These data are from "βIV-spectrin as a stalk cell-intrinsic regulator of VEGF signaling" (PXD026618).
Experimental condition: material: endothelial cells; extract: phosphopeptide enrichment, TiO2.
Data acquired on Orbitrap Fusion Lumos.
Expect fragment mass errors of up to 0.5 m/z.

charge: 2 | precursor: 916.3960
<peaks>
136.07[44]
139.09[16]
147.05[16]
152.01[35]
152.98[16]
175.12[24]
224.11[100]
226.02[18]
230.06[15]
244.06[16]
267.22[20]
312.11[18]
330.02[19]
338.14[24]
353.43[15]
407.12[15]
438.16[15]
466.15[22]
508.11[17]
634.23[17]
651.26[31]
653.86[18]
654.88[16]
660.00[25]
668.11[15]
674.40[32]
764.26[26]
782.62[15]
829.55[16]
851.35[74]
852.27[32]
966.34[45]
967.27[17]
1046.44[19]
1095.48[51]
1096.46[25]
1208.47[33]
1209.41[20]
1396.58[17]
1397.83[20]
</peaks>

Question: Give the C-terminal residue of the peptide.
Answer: Arginine, symbol R.

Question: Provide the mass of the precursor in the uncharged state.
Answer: It comes to 1830.777 Da, via (m/z − 1.00728) × 2.

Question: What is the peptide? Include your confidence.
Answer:
1. S(ph)PGNSTLEDSLGQYQR - 0.98

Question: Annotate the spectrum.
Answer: 175.12 = y1, 466.15 = y3, 651.26 = y5, 764.26 = y6, 851.35 = y7, 966.34 = y8, 1095.48 = y9, 1208.47 = y10, 1396.58 = y12, 634.23 = y5-NH3, 224.11 = b3-H3PO4, 338.14 = b4-H3PO4, 136.07 = immonium Y, 852.27 = y7+i, 967.27 = y8+i, 1096.46 = y9+i, 1209.41 = y10+i

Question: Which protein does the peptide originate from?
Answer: Serologically defined colon cancer antigen 8 homolog (Sdccag8, Q80UF4), residues 4 to 19.